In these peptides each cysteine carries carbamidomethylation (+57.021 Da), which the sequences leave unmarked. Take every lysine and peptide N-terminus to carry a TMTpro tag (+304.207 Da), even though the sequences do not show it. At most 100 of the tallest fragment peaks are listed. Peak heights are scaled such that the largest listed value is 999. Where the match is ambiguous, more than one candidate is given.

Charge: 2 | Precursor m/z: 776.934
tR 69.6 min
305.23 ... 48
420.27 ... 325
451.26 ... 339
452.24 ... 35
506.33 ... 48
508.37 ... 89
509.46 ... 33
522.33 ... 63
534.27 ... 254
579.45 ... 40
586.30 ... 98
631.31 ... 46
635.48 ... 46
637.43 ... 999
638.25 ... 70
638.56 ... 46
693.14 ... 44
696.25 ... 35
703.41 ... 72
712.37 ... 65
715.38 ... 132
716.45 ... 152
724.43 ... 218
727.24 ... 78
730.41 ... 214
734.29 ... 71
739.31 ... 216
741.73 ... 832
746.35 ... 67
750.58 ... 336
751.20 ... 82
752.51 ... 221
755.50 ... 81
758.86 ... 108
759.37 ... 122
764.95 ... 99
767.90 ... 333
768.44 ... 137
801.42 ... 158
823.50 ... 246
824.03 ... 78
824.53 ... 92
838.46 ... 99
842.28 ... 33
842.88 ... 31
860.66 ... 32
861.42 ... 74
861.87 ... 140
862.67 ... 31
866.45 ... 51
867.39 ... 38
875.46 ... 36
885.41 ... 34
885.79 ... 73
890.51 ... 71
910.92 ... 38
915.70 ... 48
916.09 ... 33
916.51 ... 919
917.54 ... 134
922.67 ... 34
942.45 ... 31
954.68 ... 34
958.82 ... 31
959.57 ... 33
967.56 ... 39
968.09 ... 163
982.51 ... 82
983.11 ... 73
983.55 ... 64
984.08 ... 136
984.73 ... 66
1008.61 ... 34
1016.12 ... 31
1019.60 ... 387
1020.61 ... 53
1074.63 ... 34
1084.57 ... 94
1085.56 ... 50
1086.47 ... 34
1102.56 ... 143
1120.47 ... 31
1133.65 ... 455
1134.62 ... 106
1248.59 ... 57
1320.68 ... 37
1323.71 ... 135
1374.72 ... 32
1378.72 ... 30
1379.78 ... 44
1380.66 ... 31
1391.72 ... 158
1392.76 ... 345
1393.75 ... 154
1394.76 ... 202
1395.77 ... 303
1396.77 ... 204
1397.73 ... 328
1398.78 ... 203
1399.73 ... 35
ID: DNPVADWK (confidence 0.99)
Modified residues: only the fixed ones
Cleavages seen: 7 of 7
Protein: non-specific serine/threonine protein kinase (KY5_4862, A0A291QDJ8)
Organism: Streptomyces formicae
Neutral mass: 1551.853 Da
Identified fragments:
* 637.43 = y2
* 916.51 = b6
* 1133.65 = y7
* 1019.60 = y6
* 451.26 = y1
* 767.90 = parent-H2O 2+
* 420.27 = b1
* 534.27 = b2
* 823.50 = y4
* 752.51 = y3
* 730.41 = b4
* 801.42 = b5
* 1102.56 = b7
* 917.54 = b6 iso1
* 1134.62 = y7 iso1
* 1084.57 = b7-H2O
* 638.25 = y2 iso1
* 712.37 = b4-H2O
* 1020.61 = y6 iso1
* 506.33 = a2
* 631.31 = b3
* 452.24 = y1 iso1
* 922.67 = y5

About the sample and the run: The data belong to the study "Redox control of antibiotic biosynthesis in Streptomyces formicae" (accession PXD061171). The biological source of the sample is Streptomyces formicae. The sample: material: whole-cell biomass; medium: SFM agar; time: 5 days growth. Proteins were cut into peptides with trypsin. Mass spectrometer Orbitrap Eclipse, fragmentation CID. Fragments were measured at unit resolution, so match them within 0.5 m/z.